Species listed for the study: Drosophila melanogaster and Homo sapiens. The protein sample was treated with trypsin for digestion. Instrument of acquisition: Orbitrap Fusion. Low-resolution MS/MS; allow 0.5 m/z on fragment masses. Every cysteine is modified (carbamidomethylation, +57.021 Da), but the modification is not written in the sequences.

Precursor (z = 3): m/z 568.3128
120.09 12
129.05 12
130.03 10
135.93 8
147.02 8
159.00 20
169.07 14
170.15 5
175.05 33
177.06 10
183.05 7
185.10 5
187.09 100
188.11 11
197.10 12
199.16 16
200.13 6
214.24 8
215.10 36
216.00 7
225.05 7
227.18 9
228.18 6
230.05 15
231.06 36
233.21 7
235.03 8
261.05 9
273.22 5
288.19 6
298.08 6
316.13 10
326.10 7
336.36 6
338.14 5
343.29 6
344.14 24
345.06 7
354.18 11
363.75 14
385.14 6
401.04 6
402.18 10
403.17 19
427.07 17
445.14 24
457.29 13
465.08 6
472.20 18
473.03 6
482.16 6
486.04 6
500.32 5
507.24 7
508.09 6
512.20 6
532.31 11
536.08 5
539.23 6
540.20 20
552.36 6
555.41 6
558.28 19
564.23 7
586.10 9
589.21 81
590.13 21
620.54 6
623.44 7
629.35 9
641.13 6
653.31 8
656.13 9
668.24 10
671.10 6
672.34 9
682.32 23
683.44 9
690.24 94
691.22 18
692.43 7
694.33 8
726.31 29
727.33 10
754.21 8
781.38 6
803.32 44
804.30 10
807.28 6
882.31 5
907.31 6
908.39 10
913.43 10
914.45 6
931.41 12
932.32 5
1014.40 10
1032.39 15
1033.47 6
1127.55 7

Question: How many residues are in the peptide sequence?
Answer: Length: 15 residues.

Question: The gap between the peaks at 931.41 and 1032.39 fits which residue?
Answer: With a residue mass of 101.05, threonine (T) matches the gap of 100.98.

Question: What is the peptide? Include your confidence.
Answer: TITEILTQLTGEIDR
Confidence in the match: very high, 99%

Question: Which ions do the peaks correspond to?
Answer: 175.05 y1+, 187.09 a2+, 197.10 b2-H2O+, 215.10 b2+, 288.19 a3+, 298.08 b3-H2O+, 316.13 b3+, 385.14 y3-H2O+, 402.18 y7++, 403.17 y3+, 427.07 b4-H2O+, 445.14 b4+, 457.29 y8-H2O++, 507.24 b9++, 532.31 y4+, 540.20 b5-H2O+, 558.28 b5+, 589.21 y5+, 590.13 y5+ M+1, 653.31 b6-H2O+, 690.24 y6+, 691.22 y6+ M+1, 694.33 y12++, 803.32 y7+, 804.30 y7+ M+1, 913.43 y8-H2O+, 914.45 y8-H2O+ M+1, 931.41 y8+, 932.32 y8+ M+1, 1014.40 y9-H2O+, 1032.39 y9+, 1033.47 y9+ M+1, 1127.55 y10-H2O+

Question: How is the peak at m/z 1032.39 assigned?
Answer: Ion: y9+. m/z: 1032.39. Corresponds to the last 9 residues (TQLTGEIDR), charge 1+.

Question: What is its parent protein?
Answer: Nuclear pore complex protein Nup88 (mbo, Q9GYU8, Drosophila melanogaster), residues 674 to 688.

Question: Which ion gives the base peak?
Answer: Peak m/z 187.09 -> a2+: the first 2 residues (TI), charge 1+, minus CO.